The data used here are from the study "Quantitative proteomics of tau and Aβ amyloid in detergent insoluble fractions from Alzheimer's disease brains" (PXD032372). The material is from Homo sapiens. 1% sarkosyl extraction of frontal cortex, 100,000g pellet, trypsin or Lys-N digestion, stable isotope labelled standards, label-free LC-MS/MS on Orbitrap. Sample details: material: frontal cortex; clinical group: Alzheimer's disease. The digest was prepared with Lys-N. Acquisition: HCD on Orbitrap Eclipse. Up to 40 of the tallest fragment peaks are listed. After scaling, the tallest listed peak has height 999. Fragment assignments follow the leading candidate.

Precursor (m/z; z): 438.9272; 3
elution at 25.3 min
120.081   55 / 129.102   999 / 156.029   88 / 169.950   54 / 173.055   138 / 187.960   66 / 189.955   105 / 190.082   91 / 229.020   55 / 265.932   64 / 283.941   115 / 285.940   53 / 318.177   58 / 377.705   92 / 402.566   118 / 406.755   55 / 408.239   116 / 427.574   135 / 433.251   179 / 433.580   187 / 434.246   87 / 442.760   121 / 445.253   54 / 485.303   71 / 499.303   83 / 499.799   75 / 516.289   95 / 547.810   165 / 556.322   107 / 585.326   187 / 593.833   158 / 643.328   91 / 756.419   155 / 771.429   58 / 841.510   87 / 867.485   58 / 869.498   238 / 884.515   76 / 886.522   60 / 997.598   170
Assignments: y2 190.082, y3 318.177, y10++ 593.833, b6 771.429, b7 884.515, b7++ 442.760, b8 997.598, b8++ 499.303, y2-NH3 173.055, y10-NH3++ 585.326, b6-NH3++ 377.705, b7-NH3 867.485, b7-NH3++ 434.246, prec-NH3+++ 433.251
Candidates:
* KC(+57.02)VRVQLIKNG	0.99
Monoisotopic mass: 1313.7602 Da | Precursor error: -0.3 ppm | Species: Homo sapiens | Neutral mass: 1313.760 Da